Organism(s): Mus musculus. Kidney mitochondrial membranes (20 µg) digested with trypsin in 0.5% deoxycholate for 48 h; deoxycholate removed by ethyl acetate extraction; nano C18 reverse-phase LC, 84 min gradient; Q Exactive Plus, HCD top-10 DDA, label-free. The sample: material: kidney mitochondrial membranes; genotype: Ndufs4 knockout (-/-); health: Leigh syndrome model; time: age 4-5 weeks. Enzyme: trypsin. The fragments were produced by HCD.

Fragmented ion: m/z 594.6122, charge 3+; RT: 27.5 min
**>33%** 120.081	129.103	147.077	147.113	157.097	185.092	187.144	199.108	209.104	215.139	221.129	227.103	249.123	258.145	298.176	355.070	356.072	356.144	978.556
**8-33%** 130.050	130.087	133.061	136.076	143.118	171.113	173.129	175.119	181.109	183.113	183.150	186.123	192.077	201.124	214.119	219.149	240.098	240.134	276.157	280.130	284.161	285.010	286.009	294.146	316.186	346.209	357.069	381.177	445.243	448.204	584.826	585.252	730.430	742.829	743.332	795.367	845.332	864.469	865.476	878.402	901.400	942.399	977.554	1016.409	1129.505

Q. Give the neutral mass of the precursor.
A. Multiplying (m/z − 1.00728) by 3 gives a neutral mass of 1780.815 Da.

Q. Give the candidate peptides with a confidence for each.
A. SPLPEEIDTNTHGDEK - 0.99

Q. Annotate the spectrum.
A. 129.103 [y1-H2O], 130.087 [y1-NH3], 147.113 [y1], 157.097 [a2], 185.092 [b2], 258.145 [y2-H2O], 276.157 [y2], 298.176 [b3], 356.144 [int PEE], 448.204 [y4], 742.829 [y13²⁺], 743.332 [y13²⁺ M+1], 901.400 [y8], 1129.505 [y10]

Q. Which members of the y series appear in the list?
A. y1, y2, y4, y8, y10 and y13.

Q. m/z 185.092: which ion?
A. The ion at m/z 185.092 is b2, corresponding to the first 2 residues (SP), charge 1+.

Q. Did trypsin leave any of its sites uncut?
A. No missed sites.